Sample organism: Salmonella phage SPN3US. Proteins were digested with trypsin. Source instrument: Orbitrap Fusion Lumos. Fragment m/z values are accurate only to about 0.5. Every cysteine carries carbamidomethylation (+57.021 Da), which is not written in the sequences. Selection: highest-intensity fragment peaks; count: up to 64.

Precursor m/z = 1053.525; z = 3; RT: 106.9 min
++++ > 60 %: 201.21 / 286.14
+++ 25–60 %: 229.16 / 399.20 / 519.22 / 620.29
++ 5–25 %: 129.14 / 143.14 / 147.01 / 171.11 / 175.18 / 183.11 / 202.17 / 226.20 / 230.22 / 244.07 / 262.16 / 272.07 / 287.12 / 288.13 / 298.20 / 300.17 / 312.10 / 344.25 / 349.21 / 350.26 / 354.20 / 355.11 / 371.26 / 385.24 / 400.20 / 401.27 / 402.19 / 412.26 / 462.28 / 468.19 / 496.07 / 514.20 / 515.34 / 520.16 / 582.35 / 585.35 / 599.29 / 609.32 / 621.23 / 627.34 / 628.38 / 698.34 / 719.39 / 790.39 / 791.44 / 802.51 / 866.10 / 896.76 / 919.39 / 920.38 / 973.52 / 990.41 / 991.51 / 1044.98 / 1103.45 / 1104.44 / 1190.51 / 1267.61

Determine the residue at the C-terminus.
K, lysine.

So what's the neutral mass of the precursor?
3157.553 Da, which is the difference m/z − 1.00728 multiplied by 3.

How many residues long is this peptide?
The peptide has 31 residues.

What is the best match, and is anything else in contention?
DLGLDLADNTADVDKPLSDSLAEAVTGLSDK 99%

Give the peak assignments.
- 129.14: y1-H2O
- 147.01: y1
- 175.18: y3(2+)
- 201.21: a2
- 229.16: b2
- 244.07: y2-H2O
- 262.16: y2
- 286.14: b3
- 349.21: y3
- 350.26: y3 iso1
- 399.20: b4
- 400.20: b4 iso1
- 462.28: y4
- 514.20: b5
- 515.34: b5 iso1
- 519.22: y5
- 520.16: y5 iso1
- 599.29: a6
- 609.32: b6-H2O
- 620.29: y6
- 621.23: y6 iso1
- 627.34: b6
- 698.34: b7
- 719.39: y7
- 790.39: y8
- 866.10: y17(2+)
- 919.39: y9
- 920.38: y9 iso1
- 990.41: y10
- 1103.45: y11
- 1190.51: y12